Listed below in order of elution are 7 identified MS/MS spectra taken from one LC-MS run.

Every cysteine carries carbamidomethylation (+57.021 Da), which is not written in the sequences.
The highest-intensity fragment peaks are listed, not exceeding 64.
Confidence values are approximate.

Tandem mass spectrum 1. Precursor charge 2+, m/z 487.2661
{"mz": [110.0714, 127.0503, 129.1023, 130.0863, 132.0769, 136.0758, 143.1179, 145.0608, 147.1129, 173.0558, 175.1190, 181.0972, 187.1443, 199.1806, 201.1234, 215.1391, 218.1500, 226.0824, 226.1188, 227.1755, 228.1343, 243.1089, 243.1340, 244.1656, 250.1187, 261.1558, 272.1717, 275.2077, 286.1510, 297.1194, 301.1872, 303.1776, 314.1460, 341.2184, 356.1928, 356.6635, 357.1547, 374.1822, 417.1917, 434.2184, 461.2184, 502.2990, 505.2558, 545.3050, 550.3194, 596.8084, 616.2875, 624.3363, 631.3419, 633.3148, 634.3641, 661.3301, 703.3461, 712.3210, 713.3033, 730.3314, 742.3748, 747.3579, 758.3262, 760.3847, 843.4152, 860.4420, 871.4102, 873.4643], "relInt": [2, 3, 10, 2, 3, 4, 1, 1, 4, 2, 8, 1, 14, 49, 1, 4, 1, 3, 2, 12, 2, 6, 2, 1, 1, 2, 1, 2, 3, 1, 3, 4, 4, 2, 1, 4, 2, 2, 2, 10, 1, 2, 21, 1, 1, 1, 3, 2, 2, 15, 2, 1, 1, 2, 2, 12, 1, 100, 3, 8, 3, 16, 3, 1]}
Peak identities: 175.1190 y1 +R, 303.1776 y2 +Q, 434.2184 y3 +M, 505.2558 y4 +A, 633.3148 y5 +Q, 747.3579 y6 +N, 374.1822 y6²⁺, 860.4420 y7 +I, 227.1755 b2 +II, 341.2184 b3 +N, 286.1510 y2-NH3, 417.1917 y3-NH3, 616.2875 y5-NH3, 730.3314 y6-NH3, 843.4152 y7-NH3, 199.1806 a2, 228.1343 int. IN, 243.1089 int. NQ, 314.1460 int. NQA, 356.1928 int. INQ
Assignment: IINQAMQR (firm)
Molecular formula: C40H72N14O12S | Intensity explained: 71% | Backbone bonds with an ion: 7 of 7 | Protein match: NADH-ubiquinone oxidoreductase chain C / NADH-ubiquinone oxidoreductase chain D (nuoCD, A0AA86AK83)

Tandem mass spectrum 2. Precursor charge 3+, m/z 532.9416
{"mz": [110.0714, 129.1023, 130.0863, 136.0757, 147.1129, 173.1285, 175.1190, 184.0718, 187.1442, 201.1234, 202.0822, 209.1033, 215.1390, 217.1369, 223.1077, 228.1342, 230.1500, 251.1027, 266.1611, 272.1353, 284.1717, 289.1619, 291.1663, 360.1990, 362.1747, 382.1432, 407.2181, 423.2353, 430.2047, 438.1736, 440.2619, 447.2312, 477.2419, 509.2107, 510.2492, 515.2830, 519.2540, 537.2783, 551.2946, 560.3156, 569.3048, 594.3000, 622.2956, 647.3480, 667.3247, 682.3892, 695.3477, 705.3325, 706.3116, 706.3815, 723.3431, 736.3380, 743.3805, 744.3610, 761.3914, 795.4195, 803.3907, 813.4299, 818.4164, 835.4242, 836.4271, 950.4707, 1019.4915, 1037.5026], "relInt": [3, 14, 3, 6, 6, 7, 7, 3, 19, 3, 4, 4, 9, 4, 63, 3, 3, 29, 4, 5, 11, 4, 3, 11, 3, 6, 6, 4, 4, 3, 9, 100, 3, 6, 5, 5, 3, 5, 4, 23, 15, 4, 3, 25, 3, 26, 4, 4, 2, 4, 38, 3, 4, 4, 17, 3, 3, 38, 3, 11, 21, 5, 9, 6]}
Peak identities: 175.1190 y1 +R, 289.1619 y2 +N, 360.1990 y3 +A, 447.2312 y4 +S, 560.3156 y5 +I, 647.3480 y6 +S, 761.3914 y7 +N, 215.1390 b2 +TL, 423.2353 b4 +AH, 537.2783 b5 +N, 594.3000 b6 +G, 723.3431 b7 +E, 362.1747 b7²⁺, 836.4271 b8 +I, 950.4707 b9 +N, 1037.5026 b10 +S, 519.2540 b10²⁺, 272.1353 y2-NH3, 430.2047 y4-NH3, 743.3805 y7-H2O, 744.3610 y7-NH3, 705.3325 b7-H2O, 706.3116 b7-NH3, 818.4164 b8-H2O, 1019.4915 b10-H2O, 510.2492 b10-H2O²⁺, 187.1442 a2, 695.3477 a7, 173.1285 int. SI-CO, 184.0718 int. NS-H2O, 201.1234 int. SI, 202.0822 int. NS, 209.1033 int. AH, 228.1342 int. IN, 438.1736 int. HNGE, 110.0714 imm(H)
Assignment: TLAHNGEINSISANR (firm)
Molecular formula: C65H109N23O24 | Intensity explained: 56% | Backbone bonds with an ion: 12 of 14

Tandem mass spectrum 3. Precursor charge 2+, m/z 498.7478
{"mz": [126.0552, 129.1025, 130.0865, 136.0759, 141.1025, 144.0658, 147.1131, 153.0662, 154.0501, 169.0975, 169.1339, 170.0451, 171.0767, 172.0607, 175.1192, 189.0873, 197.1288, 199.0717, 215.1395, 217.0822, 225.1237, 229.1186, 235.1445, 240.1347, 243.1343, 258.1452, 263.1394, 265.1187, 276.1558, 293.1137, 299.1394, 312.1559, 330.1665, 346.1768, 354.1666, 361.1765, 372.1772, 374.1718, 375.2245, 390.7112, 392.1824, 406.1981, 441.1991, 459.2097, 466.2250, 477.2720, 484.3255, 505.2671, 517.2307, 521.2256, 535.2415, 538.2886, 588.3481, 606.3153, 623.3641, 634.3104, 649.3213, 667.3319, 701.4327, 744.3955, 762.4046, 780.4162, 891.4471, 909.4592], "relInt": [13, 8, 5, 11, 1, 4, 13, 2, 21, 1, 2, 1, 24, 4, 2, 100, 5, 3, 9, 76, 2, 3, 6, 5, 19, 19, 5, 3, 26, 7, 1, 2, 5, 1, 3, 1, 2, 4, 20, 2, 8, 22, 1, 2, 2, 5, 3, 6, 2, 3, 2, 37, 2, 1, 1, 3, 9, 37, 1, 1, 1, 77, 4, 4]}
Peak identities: 147.1131 y1 +K, 276.1558 y2 +E, 375.2245 y3 +V, 538.2886 y4 +Y, 667.3319 y5 +E, 780.4162 y6 +L, 390.7112 y6²⁺, 909.4592 y7 +E, 217.0822 b2 +SE, 330.1665 b3 +L, 459.2097 b4 +E, 129.1025 y1-H2O, 130.0865 y1-NH3, 258.1452 y2-H2O, 649.3213 y5-H2O, 762.4046 y6-H2O, 891.4471 y7-H2O, 199.0717 b2-H2O, 312.1559 b3-H2O, 441.1991 b4-H2O, 189.0873 a2, 215.1395 int. EL-CO, 225.1237 int. EL-H2O, 229.1186 int. VE, 235.1445 int. YV-CO, 243.1343 int. EL, 263.1394 int. YV, 265.1187 int. EY-CO, 293.1137 int. EY, 354.1666 int. ELE-H2O, 372.1772 int. ELE, 374.1718 int. EYV-H2O, 392.1824 int. EYV, 406.1981 int. LEY, 505.2671 int. LEYV, 521.2256 int. EYVE, 535.2415 int. ELEY, 136.0759 imm(Y)
Assignment: SELEYVEK (firm)
Molecular formula: C44H69N9O17 | Intensity explained: 83% | Backbone bonds with an ion: 7 of 7 | Protein match: ABC-type tungstate transport system, periplasmic binding protein (SMUL_2865, A0AA86AQK6)

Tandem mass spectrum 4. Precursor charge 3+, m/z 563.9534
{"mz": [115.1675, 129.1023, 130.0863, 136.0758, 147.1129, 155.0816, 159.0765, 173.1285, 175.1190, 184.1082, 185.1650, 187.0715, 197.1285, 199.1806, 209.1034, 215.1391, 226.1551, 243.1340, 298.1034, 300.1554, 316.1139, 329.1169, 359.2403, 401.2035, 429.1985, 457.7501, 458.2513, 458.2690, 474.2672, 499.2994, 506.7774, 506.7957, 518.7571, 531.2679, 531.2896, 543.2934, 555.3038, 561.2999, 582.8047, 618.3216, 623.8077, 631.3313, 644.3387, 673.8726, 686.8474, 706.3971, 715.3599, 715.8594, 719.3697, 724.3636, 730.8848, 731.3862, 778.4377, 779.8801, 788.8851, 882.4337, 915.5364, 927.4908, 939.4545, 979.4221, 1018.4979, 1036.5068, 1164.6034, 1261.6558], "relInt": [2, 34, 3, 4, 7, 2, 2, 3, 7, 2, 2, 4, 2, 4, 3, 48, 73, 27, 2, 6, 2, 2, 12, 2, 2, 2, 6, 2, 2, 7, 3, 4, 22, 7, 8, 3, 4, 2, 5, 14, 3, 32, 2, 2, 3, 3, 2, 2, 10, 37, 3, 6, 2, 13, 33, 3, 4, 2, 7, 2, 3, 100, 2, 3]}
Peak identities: 175.1190 y1 +R, 359.2403 y3 +AL, 474.2672 y4 +D, 531.2896 y5 +G, 618.3216 y6 +S, 719.3697 y7 +T, 882.4337 y8 +Y, 939.4545 y9 +G, 1036.5068 y10 +P, 518.7571 y10²⁺, 1164.6034 y11 +K, 582.8047 y11²⁺, 1261.6558 y12 +P, 631.3313 y12²⁺, 724.3636 y14²⁺ +GE, 788.8851 y15²⁺ +E, 243.1340 b2 +IE, 300.1554 b3 +G, 429.1985 b4 +E, 1018.4979 y10-H2O, 686.8474 y13-H2O²⁺, 715.3599 y14-H2O²⁺, 779.8801 y15-H2O²⁺, 215.1391 a2, 401.2035 a4, 155.0816 int. PG, 159.0765 int. EG-CO, 187.0715 int. EG, 226.1551 int. PK, 298.1034 int. EGE-H2O, 316.1139 int. EGE, 543.2934 int. PKPGY, 644.3387 int. PKPGYT, 136.0758 imm(Y), 715.8594 y14-H2O²⁺ M+1
Assignment: IEGEPKPGYTSGDALR (firm)
Molecular formula: C73H116N20O26 | Intensity explained: 80% | Backbone bonds with an ion: 14 of 15 | Protein match: RND efflux system, inner membrane transporter CmeB (SMUL_1360, A0AA86AKY8)

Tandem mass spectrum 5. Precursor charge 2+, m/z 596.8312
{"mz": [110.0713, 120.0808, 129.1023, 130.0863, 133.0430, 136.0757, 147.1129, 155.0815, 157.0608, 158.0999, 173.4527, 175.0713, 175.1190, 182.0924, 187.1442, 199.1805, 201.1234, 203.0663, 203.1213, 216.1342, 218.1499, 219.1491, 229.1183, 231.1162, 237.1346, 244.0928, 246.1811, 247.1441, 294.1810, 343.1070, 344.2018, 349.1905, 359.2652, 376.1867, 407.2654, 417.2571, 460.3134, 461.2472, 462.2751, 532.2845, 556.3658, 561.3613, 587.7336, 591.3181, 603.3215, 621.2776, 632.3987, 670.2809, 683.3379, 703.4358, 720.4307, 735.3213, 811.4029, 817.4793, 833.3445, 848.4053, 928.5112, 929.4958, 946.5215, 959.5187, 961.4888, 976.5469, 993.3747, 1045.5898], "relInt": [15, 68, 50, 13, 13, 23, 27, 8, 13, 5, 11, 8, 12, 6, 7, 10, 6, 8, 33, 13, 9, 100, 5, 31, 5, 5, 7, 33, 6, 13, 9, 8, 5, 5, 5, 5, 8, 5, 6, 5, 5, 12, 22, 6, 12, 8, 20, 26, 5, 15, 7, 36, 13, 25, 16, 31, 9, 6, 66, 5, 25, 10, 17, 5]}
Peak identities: 147.1129 y1 +K, 246.1811 y2 +V, 359.2652 y3 +I, 460.3134 y4 +T, 561.3613 y5 +T, 632.3987 y6 +A, 703.4358 y7 +A, 817.4793 y8 +N, 946.5215 y9 +E, 1045.5898 y10 +V, 247.1441 b2 +FV, 376.1867 b3 +E, 129.1023 y1-H2O, 130.0863 y1-NH3, 928.5112 y9-H2O, 929.4958 y9-NH3, 219.1491 a2, 201.1234 int. VE-CO, 229.1183 int. VE, 244.0928 int. EN, 120.0808 imm(F)
Assignment: FVENAATTIVK (firm)
Molecular formula: C54H89N13O17 | Intensity explained: 48% | Backbone bonds with an ion: 10 of 10 | Protein match: Fumarate reductase-like flavoprotein (SMUL_3018, A0AA86E3W5)

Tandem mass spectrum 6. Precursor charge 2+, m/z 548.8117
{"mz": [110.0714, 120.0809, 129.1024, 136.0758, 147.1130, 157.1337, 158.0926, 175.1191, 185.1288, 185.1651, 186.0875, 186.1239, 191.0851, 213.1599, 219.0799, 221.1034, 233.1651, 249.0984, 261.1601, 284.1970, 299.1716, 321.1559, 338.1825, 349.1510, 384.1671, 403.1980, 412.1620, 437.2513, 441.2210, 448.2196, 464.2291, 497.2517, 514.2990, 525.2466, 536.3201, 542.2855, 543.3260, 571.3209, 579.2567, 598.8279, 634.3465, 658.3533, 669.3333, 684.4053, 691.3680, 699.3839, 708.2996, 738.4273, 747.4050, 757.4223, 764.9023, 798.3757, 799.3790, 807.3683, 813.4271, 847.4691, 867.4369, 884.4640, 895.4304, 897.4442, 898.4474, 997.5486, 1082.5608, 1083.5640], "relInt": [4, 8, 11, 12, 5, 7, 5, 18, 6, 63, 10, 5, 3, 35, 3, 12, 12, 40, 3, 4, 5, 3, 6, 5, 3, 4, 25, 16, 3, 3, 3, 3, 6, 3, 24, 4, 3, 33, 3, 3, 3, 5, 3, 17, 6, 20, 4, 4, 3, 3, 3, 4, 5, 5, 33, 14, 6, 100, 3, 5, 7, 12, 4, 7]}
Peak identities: 175.1191 y1 +R, 338.1825 y2 +Y, 437.2513 y3 +V, 536.3201 y4 +V, 699.3839 y5 +Y, 813.4271 y6 +N, 884.4640 y7 +A, 997.5486 y8 +L, 213.1599 b2 +VL, 284.1970 b3 +A, 158.0926 y1-NH3, 321.1559 y2-NH3, 867.4369 y7-NH3, 185.1651 a2, 157.1337 int. LA-CO, 185.1288 int. LA, 186.0875 int. AN, 299.1716 int. LAN, 349.1510 int. ANY, 448.2196 int. ANYV, 136.0758 imm(Y)
Assignment: VLANYVVYR (firm)
Molecular formula: C52H81N13O13 | Intensity explained: 56% | Backbone bonds with an ion: 8 of 8
Probably co-isolated: LFNAIGKVEVEHER (3+, m/z 547.63): 261.1601 b2, 441.2210 y3, 669.3333 y5, 798.3757 y6, 897.4442 y7, 1082.5608 y9

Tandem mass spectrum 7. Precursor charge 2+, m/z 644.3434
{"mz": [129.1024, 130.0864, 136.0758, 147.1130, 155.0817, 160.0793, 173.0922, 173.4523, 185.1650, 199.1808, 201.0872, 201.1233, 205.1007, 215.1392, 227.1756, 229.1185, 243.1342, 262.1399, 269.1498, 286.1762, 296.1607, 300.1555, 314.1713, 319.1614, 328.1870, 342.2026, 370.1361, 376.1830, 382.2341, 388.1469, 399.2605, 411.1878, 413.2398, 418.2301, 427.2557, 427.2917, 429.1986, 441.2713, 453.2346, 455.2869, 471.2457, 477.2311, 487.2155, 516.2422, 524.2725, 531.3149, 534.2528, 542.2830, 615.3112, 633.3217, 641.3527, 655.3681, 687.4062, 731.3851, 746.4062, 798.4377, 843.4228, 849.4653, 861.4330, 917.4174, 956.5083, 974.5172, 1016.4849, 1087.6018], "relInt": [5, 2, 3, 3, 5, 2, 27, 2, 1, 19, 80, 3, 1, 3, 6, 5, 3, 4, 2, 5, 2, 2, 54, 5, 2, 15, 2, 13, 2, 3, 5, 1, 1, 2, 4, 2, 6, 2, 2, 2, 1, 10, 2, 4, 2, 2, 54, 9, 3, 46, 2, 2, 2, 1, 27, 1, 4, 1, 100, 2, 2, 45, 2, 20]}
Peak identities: 147.1130 y1 +K, 262.1399 y2 +D, 319.1614 y3 +G, 376.1830 y4 +G, 477.2311 y5 +T, 534.2528 y6 +G, 633.3217 y7 +V, 746.4062 y8 +I, 861.4330 y9 +D, 974.5172 y10 +I, 1087.6018 y11 +L, 201.0872 b2 +AE, 314.1713 b3 +L, 427.2557 b4 +I, 542.2830 b5 +D, 655.3681 b6 +I, 129.1024 y1-H2O, 130.0864 y1-NH3, 516.2422 y6-H2O, 615.3112 y7-H2O, 843.4228 y9-H2O, 956.5083 y10-H2O, 296.1607 b3-H2O, 524.2725 b5-H2O, 173.0922 a2, 286.1762 a3, 399.2605 a4, 199.1808 int. LI-CO, 201.1233 int. ID-CO, 215.1392 int. EL-CO, 227.1756 int. LI, 229.1185 int. ID, 243.1342 int. EL, 328.1870 int. DIV, 342.2026 int. LID, 441.2713 int. IDIV, 455.2869 int. LIDI, 471.2457 int. ELID
Assignment: AELIDIVGTGGDK (firm)
Molecular formula: C55H94N14O21 | Intensity explained: 91% | Backbone bonds with an ion: 11 of 12 | Protein match: Anthranilate phosphoribosyltransferase (trpD, A0AA86ANM7)

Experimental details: The study's record names Sulfurospirillum multivorans and Sulfurospirillum cavolei NBRC 109482. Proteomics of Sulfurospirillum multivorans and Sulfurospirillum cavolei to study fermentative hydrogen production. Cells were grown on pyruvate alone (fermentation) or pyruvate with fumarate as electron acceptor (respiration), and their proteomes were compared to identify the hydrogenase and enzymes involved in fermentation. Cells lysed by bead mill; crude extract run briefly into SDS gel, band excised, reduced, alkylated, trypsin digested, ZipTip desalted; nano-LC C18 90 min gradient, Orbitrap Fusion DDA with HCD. Recorded for this sample: material: cells; extract: crude extract, short SDS gel cleanup. Protein digestion was performed with trypsin. Fragmentation: HCD; instrument: Orbitrap Fusion.